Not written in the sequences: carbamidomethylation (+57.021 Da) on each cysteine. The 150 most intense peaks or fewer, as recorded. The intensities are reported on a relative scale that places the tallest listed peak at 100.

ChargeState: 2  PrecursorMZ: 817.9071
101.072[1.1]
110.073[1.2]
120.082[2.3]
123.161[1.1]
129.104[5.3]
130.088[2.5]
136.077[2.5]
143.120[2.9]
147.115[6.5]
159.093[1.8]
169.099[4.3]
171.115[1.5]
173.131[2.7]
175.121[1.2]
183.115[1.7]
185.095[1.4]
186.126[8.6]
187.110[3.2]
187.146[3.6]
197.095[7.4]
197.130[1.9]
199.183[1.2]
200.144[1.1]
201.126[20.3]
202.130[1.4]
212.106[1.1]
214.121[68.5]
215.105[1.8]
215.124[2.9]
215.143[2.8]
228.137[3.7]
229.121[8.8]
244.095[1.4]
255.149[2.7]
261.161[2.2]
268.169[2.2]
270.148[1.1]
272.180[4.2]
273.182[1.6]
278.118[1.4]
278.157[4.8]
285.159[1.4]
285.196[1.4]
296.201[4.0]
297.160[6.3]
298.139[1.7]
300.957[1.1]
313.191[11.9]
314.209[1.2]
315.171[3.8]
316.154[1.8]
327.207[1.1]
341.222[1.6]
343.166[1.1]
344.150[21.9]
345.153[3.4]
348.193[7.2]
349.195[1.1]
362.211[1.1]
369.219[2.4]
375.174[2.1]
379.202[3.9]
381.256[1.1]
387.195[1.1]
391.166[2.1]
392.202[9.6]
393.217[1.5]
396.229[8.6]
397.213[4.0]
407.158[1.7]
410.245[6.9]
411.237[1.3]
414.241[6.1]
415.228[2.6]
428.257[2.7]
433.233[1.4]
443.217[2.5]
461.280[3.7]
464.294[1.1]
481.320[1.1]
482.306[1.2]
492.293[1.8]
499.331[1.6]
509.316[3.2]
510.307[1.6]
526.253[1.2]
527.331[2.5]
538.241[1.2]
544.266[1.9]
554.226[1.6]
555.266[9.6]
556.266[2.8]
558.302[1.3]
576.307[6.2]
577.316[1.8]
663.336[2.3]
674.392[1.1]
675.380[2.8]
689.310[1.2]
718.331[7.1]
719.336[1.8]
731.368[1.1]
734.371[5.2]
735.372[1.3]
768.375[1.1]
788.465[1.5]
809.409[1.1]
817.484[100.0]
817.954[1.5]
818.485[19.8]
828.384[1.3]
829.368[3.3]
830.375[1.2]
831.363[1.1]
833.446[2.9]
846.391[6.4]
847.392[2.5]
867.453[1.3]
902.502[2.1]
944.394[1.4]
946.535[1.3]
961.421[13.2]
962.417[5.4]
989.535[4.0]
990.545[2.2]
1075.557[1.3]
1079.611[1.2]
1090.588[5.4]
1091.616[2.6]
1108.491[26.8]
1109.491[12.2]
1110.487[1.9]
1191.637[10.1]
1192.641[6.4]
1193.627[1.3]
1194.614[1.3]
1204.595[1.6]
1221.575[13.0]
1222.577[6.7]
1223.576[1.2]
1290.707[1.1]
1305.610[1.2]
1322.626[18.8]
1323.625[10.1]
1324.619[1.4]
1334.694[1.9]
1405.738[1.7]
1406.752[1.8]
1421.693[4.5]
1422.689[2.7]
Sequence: VNVTLFDQYYNMK
Reliability: high
Modified residues: none
Monoisotopic mass: 1633.7810 Da
Intensity explained: 53%
Cleavages seen: 12 of 12
Protein: Peptidase T (pepT, A0AAW9K0S3)
Position in protein: 313-325
Taxon: Carnobacterium maltaromaticum
Order taken from the database: none
Peaks accounted for:
101.072,Imm-Q
120.082,Imm-F
129.104,y1-H2O
130.088,y1-NH3
136.077,Imm-Y
147.115,y1
173.131,VT-CO internal
183.115,VT-H2O internal
186.126,a2
187.146,TL-CO internal
197.095,b2-NH3
197.130,TL-H2O internal
201.126,VT internal
202.130,VT internal M+1
214.121,b2
215.124,b2 M+1
215.143,TL internal
244.095,DQ internal
278.118,YN internal
278.157,y2
285.196,a3
296.201,VTL-H2O internal
297.160,NVT-H2O internal
313.191,b3
314.209,VTL internal
315.171,NVT internal
362.211,TLF internal
375.174,y3-NH3
391.166,FDQ internal
392.202,y3
396.229,b4-H2O
397.213,b4-NH3
407.158,DQY internal
414.241,b4
428.257,NVTL internal
499.331,a5
509.316,b5-H2O
527.331,b5
538.241,y4-NH3
555.266,y4
556.266,y4 M+1
674.392,b6
718.331,y5
719.336,y5 M+1
768.375,y12^2+
829.368,y6-NH3
830.375,y6-NH3 M+1
846.391,y6
847.392,y6 M+1
944.394,y7-NH3
961.421,y7
962.417,y7 M+1
1108.491,y8
1109.491,y8 M+1
1110.487,y8 M+2
1221.575,y9
1222.577,y9 M+1
1223.576,y9 M+2
1305.610,y10-NH3
1322.626,y10
1323.625,y10 M+1
1324.619,y10 M+2
1421.693,y11
1422.689,y11 M+1
Probable second peptide in the scan: DIDVTTSNLVDISNK, charge 2, m/z 817.43; its peaks: b2 229.121, y2 261.161, b3 344.150, y3 348.193, b4 443.217, y4 461.280, b5 544.266, y5 576.307, y6 675.380, y7 788.465, y8 902.502, y9 989.535, y10 1090.588, y11 1191.637, y12 1290.707, y13 1405.738

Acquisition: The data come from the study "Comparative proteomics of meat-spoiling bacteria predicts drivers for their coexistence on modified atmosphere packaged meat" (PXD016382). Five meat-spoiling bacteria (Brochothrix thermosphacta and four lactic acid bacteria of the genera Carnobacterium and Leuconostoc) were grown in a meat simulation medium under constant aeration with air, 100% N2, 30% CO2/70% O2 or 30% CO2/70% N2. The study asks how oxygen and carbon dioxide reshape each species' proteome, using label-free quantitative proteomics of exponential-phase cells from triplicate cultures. The sample: material: bacterial cells; medium: meat simulation medium; time: exponential growth phase. Proteins were proteolysed with trypsin. MS instrument: Q Exactive HF-X | fragmentation: HCD.